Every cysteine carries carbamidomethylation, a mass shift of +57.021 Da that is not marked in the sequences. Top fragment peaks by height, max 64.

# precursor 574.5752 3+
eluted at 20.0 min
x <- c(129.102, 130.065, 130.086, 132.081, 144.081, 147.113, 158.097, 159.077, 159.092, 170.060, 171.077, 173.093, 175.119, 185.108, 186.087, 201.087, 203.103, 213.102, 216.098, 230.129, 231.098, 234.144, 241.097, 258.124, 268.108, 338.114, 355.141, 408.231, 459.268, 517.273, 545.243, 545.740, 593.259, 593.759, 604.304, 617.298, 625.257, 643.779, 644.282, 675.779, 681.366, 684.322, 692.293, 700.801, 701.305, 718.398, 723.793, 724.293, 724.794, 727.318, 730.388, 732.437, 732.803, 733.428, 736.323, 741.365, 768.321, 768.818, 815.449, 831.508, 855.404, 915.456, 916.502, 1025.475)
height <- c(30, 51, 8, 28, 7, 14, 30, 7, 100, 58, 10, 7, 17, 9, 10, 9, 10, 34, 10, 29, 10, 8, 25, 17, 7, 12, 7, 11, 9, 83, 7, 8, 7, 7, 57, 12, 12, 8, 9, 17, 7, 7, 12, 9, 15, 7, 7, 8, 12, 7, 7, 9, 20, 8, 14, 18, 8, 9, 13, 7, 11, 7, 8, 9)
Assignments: {"imm W": 159.092, "y_1": 175.119, "a_2": 230.129, "b_2": 258.124, "b_3-NH3": 355.141, "y_5": 517.273, "y_10^2": 545.243, "y_10^2 isotope": 545.740, "y_11-CH4SO^2": 593.259, "y_11-CH4SO^2 isotope": 593.759, "y_6": 604.304, "y_11^2": 625.257, "y_12-CH4SO^2": 643.779, "y_12-CH4SO^2 isotope": 644.282, "y_12^2": 675.779, "y_13-CH4SO^2": 700.801, "y_13-CH4SO^2 isotope": 701.305, "y_13-H2O^2": 723.793, "y_13-NH3^2": 724.293, "y_13-NH3^2 isotope": 724.794, "y_13^2": 732.803, "y_14-CH4SO^2": 736.323, "y_7": 741.365, "y_14^2": 768.321, "y_14^2 isotope": 768.818, "y_8": 855.404, "y_10-CH4SO": 1025.475}
Assignment: WANTCSM(ox)NHSPASSR
Estimated confidence: almost certain
Precursor mass error: -0.5 ppm | Intensity explained: 50% | Cleavages seen: 10 of 14 | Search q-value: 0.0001 | Protein: Cysteine rich secretory protein 3 (CRISP3, A0A671VPF9) | Neutral mass: 1720.704 Da

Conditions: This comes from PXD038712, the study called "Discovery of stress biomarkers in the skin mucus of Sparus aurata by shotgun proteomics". The sample was taken from Sparus aurata. Conditions of this sample: material: skin mucus; treatment: hypoxia. Protease: trypsin. Mass spectrometer: Q Exactive.